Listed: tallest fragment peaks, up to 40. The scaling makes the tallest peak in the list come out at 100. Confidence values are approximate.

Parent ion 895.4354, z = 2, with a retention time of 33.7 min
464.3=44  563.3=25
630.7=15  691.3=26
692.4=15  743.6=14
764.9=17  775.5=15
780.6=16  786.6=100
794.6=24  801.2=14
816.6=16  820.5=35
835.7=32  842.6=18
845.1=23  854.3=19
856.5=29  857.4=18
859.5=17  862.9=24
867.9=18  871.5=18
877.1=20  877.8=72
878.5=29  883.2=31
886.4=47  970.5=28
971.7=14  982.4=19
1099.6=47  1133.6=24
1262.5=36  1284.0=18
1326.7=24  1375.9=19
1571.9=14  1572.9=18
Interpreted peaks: 786.6 [b7 or y14^2+]; 1099.6 [b10]; 886.4 [p-H2O^2+]; 464.3 [y4]; 1262.5 [y11]; 820.5 [y7]; 970.5 [b9]; 691.3 [y6]; 563.3 [y5]; 1133.6 [y10]; 1326.7 [b12]; 1375.9 [y12]; 692.4 [y6 isotope]; 971.7 [b9 isotope]; 1571.9 [y14]
Leading candidate: M(ox)APVLEEALEQVDSSR
Est. probability: 99%
PTMs: oxidation on M1
Molecular formula: C74H124N20O29S
Calculated monoisotopic mass: 1788.8564 Da
Bonds covered: 8 of 15
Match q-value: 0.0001
Precursor neutral mass: 1788.856 Da
Order not fixed by the main ion series: M1-A2, P3-V4, E7-L9, D13-R16

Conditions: Derived from Eubacterium limosum. Sample details: strain: ATCC 8486; genome: CP019962.1; material: cells; treatment: gamma-butyrobetaine as growth substrate; dose: 50 mM; medium: defined anaerobic low salt medium. Protein digestion was performed with trypsin. The mass spectrometer used for acquisition was Orbitrap Fusion. Low-resolution MS/MS; allow 0.5 m/z on fragment masses.